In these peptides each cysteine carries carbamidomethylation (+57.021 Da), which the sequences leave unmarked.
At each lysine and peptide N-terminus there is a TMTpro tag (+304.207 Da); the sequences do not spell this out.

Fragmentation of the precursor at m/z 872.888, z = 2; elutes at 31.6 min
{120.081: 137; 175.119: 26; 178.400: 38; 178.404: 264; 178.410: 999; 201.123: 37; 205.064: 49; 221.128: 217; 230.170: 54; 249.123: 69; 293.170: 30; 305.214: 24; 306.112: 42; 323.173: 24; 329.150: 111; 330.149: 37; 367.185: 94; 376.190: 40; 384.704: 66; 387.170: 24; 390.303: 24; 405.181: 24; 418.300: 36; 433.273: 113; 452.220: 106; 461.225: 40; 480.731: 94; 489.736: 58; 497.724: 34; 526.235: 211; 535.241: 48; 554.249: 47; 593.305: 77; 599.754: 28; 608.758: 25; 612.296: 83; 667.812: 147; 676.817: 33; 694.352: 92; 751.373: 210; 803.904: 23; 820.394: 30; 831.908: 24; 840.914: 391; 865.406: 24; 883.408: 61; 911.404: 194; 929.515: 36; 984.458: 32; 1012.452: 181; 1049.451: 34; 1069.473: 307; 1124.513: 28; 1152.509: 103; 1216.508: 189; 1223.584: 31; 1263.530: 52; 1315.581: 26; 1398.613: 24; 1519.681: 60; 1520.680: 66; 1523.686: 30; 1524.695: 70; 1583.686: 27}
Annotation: 120.081 -> imm(F) | 305.214 -> whole tag | 306.112 -> internal TGM[Oxidation] | 329.150 -> y2 | 405.181 -> internal TGM[Oxidation]V | 433.273 -> b1 | 593.305 -> b2 | 694.352 -> b3 | 751.373 -> b4 | 883.408 -> a5 | 911.404 -> b5 | 984.458 -> a6 | 1012.452 -> b6 | 1069.473 -> b7 | 1152.509 -> b8-CH4SO | 1216.508 -> b8 | 1315.581 -> b9 | 1398.613 -> b10-H2O
Peptide call: QCTGCTGM[Oxidation]VTFY
Confidence in the match: very high, 99%
Mods: oxidation on M8 | Chemical formula: C67[13C]7H114N16[15N]2O24S3 | Bonds covered: 10 of 11 | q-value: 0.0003 | Observed mass: 1743.761 Da | Order taken from the database: F11-Y12

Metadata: Source organism: Homo sapiens. The sample: strain: HCT116; material: cell lysate; extract: soluble fraction after 48-58 °C heat gradient; multiplexed treatments: water control, O-acetyl-ADP-ribose, ADP-ribose, nicotinamide, NAD, AMP (1 mM each). The protease here was trypsin. Instrument: Orbitrap Fusion Lumos (fragmentation by HCD).